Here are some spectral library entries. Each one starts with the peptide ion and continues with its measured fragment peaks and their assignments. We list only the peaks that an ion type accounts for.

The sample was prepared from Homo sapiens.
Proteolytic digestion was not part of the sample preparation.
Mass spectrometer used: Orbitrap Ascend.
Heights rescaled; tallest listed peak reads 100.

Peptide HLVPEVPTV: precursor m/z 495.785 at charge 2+
mz: 110.0714, int: 8 <immonium H>
mz: 118.0863, int: 3 <y1>
mz: 171.1131, int: 22 <int(PT-CO)>
mz: 181.0974, int: 4 <int(PT-H2O)>
mz: 185.1652, int: 8 <int(LV-CO)>
mz: 199.1078, int: 26 <int(PT)>
mz: 201.1236, int: 3 <y2-H2O>
mz: 213.1604, int: 3 <int(LV)>
mz: 219.1342, int: 18 <y2>
mz: 223.1556, int: 10 <a2>
mz: 227.1032, int: 5 <int(PE)>
mz: 229.1185, int: 8 <int(EV)>
mz: 251.1505, int: 37 <b2>
mz: 298.1764, int: 25 <y3-H2O>
mz: 316.1870, int: 69 <y3>
mz: 326.1710, int: 10 <int(VPE)>
mz: 332.2084, int: 39 <b3-H2O>
mz: 350.2190, int: 56 <b3>
mz: 397.2444, int: 3 <y4-H2O>
mz: 425.2392, int: 4 <int(VPEV)>
mz: 548.3210, int: 4 <a5>
mz: 576.3149, int: 52 <b5>
mz: 647.3889, int: 19 <a6>
mz: 657.3731, int: 5 <b6-H2O>
mz: 675.3831, int: 100 <b6>
mz: 855.4754, int: 5 <b8-H2O>
mz: 873.4811, int: 2 <b8>
Probability correct: 0.99

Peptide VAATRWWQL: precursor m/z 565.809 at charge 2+
mz: 132.1021, int: 4 <y1>
mz: 143.1180, int: 22 <a2>
mz: 159.0917, int: 5 <immonium W>
mz: 171.1133, int: 13 <b2>
mz: 242.1501, int: 18 <b3>
mz: 243.1348, int: 8 <y2-NH3>
mz: 260.1609, int: 4 <y2>
mz: 315.1458, int: 3 <int(WQ)>
mz: 400.2323, int: 3 <int(AATR)>
mz: 499.2996, int: 9 <b5>
mz: 685.3818, int: 13 <b6>
mz: 788.4157, int: 8 <y5>
mz: 871.4584, int: 57 <b7>
mz: 889.4660, int: 20 <y6>
mz: 943.4808, int: 24 <y7-NH3>
mz: 960.5056, int: 100 <y7>
mz: 999.5151, int: 19 <b8>
mz: 1031.5431, int: 46 <y8>
Probability correct: 0.99